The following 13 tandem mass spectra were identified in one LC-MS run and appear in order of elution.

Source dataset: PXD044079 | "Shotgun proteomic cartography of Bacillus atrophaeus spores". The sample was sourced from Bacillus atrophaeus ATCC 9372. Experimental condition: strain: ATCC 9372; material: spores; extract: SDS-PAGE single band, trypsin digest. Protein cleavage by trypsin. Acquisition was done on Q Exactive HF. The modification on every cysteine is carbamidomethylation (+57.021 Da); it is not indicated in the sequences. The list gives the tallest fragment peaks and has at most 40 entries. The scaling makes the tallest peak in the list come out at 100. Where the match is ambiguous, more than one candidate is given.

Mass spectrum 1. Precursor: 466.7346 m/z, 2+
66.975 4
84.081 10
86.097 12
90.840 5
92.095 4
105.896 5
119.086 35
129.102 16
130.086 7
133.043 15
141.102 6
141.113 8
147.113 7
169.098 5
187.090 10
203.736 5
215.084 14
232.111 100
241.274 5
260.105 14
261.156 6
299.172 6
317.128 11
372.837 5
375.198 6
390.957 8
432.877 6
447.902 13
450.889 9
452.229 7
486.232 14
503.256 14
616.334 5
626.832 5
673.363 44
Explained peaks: 147.11: y1 +K, 261.16: y2 +N, 375.20: y3 +N, 503.26: y4 +Q, 616.33: y5 +I, 673.36: y6 +G, 260.11: b2 +CV, 317.13: b3 +G, 129.10: y1-18, 130.09: y1-17, 486.23: y4-17, 133.04: a1, 232.11: a2, 299.17: int GIQ, 84.08: Imm-K-17, 86.10: Imm-L/I
Peptide matches: {"CVGIQNNK": "secure, 99%"}
Mass error: +0.1 ppm
Explained intensity: 64%
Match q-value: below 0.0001
Neutral mass: 931.455 Da
Residues the ladder does not order: C1-V2

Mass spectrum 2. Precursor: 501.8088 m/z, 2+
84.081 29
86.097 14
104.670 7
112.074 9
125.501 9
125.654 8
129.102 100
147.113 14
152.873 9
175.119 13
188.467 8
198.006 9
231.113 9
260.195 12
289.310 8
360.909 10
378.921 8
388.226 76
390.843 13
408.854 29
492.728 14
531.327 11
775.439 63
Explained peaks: 175.12: y1 +R, 531.33: y4 +KVE, 775.44: y6 +PF, 388.23: y6^2+, 84.08: Imm-K-17
Peptide matches: {"KVPFKVER": "probable, 90%"}
Mass error: +0.8 ppm
Explained intensity: 40%
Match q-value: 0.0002
Neutral mass: 1001.603 Da
Residues the ladder does not order: K1-V2, P3-F4, K5-E7

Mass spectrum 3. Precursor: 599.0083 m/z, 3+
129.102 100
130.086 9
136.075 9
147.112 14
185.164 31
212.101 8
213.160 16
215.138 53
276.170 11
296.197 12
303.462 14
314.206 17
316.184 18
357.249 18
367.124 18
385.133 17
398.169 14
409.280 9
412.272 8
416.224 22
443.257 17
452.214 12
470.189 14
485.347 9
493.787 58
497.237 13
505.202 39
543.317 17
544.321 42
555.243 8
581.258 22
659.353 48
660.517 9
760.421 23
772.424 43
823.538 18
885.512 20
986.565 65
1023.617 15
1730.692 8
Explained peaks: 147.11: y1 +K, 357.25: y3 +PL, 485.35: y4 +K, 823.54: y8, 412.27: y8^2+, 1023.62: y10 +AE, 760.42: y15^2+, 276.17: b2 +FK, 129.10: y1-18, 130.09: y1-17
Peptide matches: {"FKPNGEVAEGPAIKPLK": "probable, 90%"}
Mass error: -0.5 ppm
Explained intensity: 25%
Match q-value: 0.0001
Neutral mass: 1794.003 Da
Residues the ladder does not order: F1-K2, P3-V7, A8-E9, G10-I13, P15-L16
Further peaks fit a co-eluting peptide: IVTLLDKPSGR [z=2] - 213.16: b2, 314.21: b3, 416.22: y4, 544.32: y5, 772.42: y7, 885.51: y8, 986.57: y9

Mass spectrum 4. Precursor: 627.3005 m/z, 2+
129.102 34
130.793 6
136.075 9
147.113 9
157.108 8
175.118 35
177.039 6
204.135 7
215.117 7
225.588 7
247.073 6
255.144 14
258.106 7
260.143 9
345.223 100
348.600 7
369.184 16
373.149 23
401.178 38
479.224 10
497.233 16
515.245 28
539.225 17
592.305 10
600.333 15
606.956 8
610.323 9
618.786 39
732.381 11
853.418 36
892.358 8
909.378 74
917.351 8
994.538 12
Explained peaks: 175.12: y1 +R, 345.22: y3 +IG, 853.42: y7, 401.18: b3 +RED, 909.38: b7, 157.11: y1-18, 215.12: y2-17, 892.36: b7-17, 618.79: parent-17^2+, 247.07: int MD, 136.08: Imm-Y
Peptide matches: {"REDYVMDIGR": "probable, 90%"}
Mass error: -0.5 ppm
Explained intensity: 55%
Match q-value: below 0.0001
Neutral mass: 1252.586 Da
Residues the ladder does not order: R1-D3, Y4-D7, I8-G9

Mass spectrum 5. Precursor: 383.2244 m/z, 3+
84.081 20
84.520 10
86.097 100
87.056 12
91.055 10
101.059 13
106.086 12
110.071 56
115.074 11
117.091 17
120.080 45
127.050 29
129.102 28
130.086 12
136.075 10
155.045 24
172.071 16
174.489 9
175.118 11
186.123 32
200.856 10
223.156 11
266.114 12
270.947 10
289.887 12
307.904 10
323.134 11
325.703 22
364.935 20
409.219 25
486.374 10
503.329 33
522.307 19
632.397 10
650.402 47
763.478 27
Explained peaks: 503.33: y4, 650.40: y5 +F, 325.70: y5^2+, 763.48: y6 +L, 172.07: b2 +GN, 129.10: y1-18, 130.09: y1-17, 632.40: y5-18, 155.05: b2-17, 84.08: Imm-K-17, 86.10: Imm-L/I, 87.06: Imm-N, 120.08: Imm-F
Peptide matches: {"GNNVLFSLRK": "probable, 90%"}
Mass error: +0.4 ppm
Explained intensity: 52%
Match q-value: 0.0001
Neutral mass: 1146.651 Da
Residues the ladder does not order: G1-N2, N3-V4, S7-K10

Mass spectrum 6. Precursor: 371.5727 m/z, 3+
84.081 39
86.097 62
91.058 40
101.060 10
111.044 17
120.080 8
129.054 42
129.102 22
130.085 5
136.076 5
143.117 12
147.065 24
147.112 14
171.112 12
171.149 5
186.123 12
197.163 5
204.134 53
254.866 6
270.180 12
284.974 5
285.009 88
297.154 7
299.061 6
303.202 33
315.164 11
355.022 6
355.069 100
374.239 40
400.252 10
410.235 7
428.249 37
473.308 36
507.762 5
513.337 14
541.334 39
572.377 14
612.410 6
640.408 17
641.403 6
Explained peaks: 147.11: y1 +K, 204.13: y2 +G, 303.20: y3 +V, 374.24: y4 +A, 473.31: y5 +V, 572.38: y6 +V, 315.16: b3 +KAD, 428.25: b4 +I, 541.33: b5 +L, 640.41: b6 +V, 129.10: y1-18, 130.09: y1-17, 186.12: y2-18, 297.15: b3-18, 410.24: b4-18, 400.25: a4, 513.34: a5, 612.41: a6, 143.12: int VA-28, 171.11: int VA, 270.18: int VVA, 84.08: Imm-K-17, 86.10: Imm-L/I
Peptide matches: {"KADILVVAVGK": "secure, 99%"}
Mass error: -0.2 ppm
Explained intensity: 58%
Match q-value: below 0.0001
Neutral mass: 1111.696 Da
Residues the ladder does not order: K1-D3

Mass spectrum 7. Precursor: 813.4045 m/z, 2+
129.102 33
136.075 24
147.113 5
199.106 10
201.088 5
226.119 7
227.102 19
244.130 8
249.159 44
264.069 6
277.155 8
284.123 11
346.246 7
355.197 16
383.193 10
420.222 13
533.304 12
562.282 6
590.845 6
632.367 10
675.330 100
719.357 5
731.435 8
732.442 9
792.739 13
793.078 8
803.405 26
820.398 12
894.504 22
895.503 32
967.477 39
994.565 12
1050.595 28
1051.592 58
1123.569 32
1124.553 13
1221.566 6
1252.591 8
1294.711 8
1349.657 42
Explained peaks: 147.11: y1 +K, 346.25: y3 +AK, 719.36: y6 +EED, 820.40: y7 +T, 967.48: y8 +F, 1123.57: y10 +GV, 562.28: y10^2+, 1252.59: y11 +E, 1349.66: y12 +P, 675.33: y12^2+, 277.16: b2 +YI, 129.10: y1-18, 249.16: a2, 199.11: int PE-28, 227.10: int PE, 284.12: int PEG, 383.19: int PEGV, 136.08: Imm-Y
Peptide matches: {"YIPEGVFTEEDAKK": "secure, 99%"}
Mass error: -2.5 ppm
Explained intensity: 56%
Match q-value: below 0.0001
Neutral mass: 1624.794 Da
Residues the ladder does not order: Y1-I2, G5-V6, E9-D11, A12-K13
Further peaks fit a co-eluting peptide: EAEDKGVYVVISTGR [z=2] - 201.09: b2, 420.22: y4, 533.30: y5, 894.50: y8, 1050.60: y10

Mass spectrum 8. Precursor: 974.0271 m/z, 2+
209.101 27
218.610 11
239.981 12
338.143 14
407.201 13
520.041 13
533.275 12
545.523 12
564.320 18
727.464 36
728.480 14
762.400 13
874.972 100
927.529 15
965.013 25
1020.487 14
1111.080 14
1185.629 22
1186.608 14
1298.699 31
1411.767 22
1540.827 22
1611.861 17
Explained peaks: 727.46: y6, 927.53: y8 +AE, 1185.63: y10 +EE, 1298.70: y11 +L, 1411.77: y12 +I, 1540.83: y13 +E, 1611.86: y14 +A, 874.97: y15^2+ +H, 407.20: b4, 762.40: b7 +EIL, 1020.49: b9 +EE, 965.01: parent-18^2+, 209.10: int HA, 338.14: int HAE
Peptide matches: {"TPHAEILEEAEPLLKEK": "probable, 90%"}
Mass error: +1.8 ppm
Explained intensity: 75%
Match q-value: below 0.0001
Neutral mass: 1946.040 Da
Residues the ladder does not order: T1-P2, A10-E11, P12-K17

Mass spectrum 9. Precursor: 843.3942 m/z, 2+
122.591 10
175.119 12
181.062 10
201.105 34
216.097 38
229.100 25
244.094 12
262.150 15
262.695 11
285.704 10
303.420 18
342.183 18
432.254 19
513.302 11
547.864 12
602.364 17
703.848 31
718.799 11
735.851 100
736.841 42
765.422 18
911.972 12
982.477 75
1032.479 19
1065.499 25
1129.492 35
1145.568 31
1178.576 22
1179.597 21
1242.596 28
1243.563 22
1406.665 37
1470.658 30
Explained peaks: 175.12: y1 +R, 262.15: y2 +S, 432.25: y4 +GI, 602.36: y6 +GI, 765.42: y7 +Y, 982.48: y9 +GC, 1242.60: y11 +LM[+15.9949], 735.85: y13^2+ +PM, 216.10: b2 +SQ, 703.85: y13-64^2+, 201.11: int PM-28, 229.10: int PM, 342.18: int PML
Peptide matches: {"SQPMLM[+15.9949]GCYGIGISR": "secure, 99%"}
Mass error: +0.2 ppm
Explained intensity: 52%
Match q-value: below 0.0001
Neutral mass: 1684.774 Da
Residues the ladder does not order: S1-Q2, P3-M4, L5-M6, G7-C8, G10-I11, G12-I13

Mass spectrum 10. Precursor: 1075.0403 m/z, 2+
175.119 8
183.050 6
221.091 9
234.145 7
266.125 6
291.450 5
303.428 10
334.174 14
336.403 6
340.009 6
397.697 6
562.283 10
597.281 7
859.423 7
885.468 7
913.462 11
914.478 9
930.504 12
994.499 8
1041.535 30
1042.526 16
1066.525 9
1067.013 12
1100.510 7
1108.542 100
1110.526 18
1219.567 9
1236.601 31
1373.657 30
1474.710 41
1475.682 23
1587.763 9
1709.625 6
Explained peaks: 175.12: y1 +R, 1108.54: y9, 1236.60: y10 +Q, 1373.66: y11 +H, 1474.71: y12 +T, 221.09: b2 +YG, 334.17: b3 +L, 562.28: b5 +VE, 913.46: b8 +ITH, 1041.54: b9 +Q, 1219.57: y10-17, 1066.53: parent-17^2+, 266.13: int HQ
Peptide matches: {"YGLVEITHQPELCAYVTR": "probable, 90%"}
Mass error: -0.6 ppm
Explained intensity: 62%
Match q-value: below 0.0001
Neutral mass: 2148.066 Da
Residues the ladder does not order: Y1-G2, V4-E5, P10-T17

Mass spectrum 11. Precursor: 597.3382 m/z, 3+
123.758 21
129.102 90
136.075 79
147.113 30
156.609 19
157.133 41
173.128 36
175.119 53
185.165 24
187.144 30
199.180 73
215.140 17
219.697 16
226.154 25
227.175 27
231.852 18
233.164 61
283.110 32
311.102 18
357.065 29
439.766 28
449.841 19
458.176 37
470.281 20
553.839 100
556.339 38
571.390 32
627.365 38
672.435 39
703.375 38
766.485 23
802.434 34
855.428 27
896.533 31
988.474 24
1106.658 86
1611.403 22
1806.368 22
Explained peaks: 175.12: y1 +R, 571.39: y5, 672.44: y6 +T, 896.53: y8 +SH, 1106.66: y10 +PI, 553.84: y10^2+, 627.37: y11^2+ +F, 227.18: b2 +II, 439.77: y8-18^2+, 199.18: a2, 458.18: int M[+15.9949]YF, 136.08: Imm-Y
Peptide matches: {"IIM[+15.9949]YFPISHTAVLLR": "secure, 99%"}
Mass error: -1.8 ppm
Explained intensity: 45%
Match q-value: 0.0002
Neutral mass: 1788.993 Da
Residues the ladder does not order: M3-Y4, P6-I7, S8-H9, A11-L14

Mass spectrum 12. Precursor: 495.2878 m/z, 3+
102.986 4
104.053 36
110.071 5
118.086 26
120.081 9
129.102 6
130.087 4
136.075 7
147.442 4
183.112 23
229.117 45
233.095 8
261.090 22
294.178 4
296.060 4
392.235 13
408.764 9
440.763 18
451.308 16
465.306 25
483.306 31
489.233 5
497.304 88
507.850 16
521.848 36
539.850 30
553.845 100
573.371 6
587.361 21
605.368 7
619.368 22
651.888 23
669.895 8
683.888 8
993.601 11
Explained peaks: 118.09: y1 +V, 392.24: b6^2+, 440.76: b7^2+ +P, 993.60: b8 +I, 497.30: b8^2+, 553.85: b9^2+ +I, 619.37: b10^2+ +M, 683.89: b11^2+ +E, 229.12: y2-18, 233.10: int ME-28, 261.09: int ME, 104.05: Imm-M
Peptide matches: {"RRPM[+15.9949]ILPIIMEV": "secure, 99%"}
Mass error: +0.1 ppm
Explained intensity: 57%
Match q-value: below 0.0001
Neutral mass: 1482.842 Da
Residues the ladder does not order: R1-L6

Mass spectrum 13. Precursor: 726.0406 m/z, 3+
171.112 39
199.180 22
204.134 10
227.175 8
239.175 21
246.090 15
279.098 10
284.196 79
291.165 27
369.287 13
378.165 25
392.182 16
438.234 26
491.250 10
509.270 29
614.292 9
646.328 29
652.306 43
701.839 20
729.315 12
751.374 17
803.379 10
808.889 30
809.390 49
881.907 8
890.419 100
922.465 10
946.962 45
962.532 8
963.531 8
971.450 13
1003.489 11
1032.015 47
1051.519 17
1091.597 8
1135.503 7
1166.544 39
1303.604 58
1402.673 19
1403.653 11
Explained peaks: 204.13: y2 +GK, 291.17: y3 +S, 438.23: y4 +F, 509.27: y5 +A, 646.33: y6 +H, 809.39: y7 +Y, 1051.52: y9 +EL, 1166.54: y10 +D, 1303.60: y11 +H, 652.31: y11^2+, 1402.67: y12 +V, 701.84: y12^2+, 751.37: y13^2+ +V, 808.89: y14^2+ +D, 890.42: y15^2+ +Y, 946.96: y16^2+ +I, 1032.02: y18^2+ +GL, 171.11: b2 +IG, 284.20: b3 +L, 881.91: y15-17^2+, 199.18: int LI-28, 227.18: int LI, 279.10: int YD, 378.17: int YDV, 392.18: int IYD, 491.25: int IYDV
Peptide matches: {"IGLIYDVVHDELYHAFSGK": "secure, 99%"}
Mass error: -0.0 ppm
Explained intensity: 84%
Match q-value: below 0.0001
Neutral mass: 2175.100 Da
Residues the ladder does not order: E11-L12, G18-K19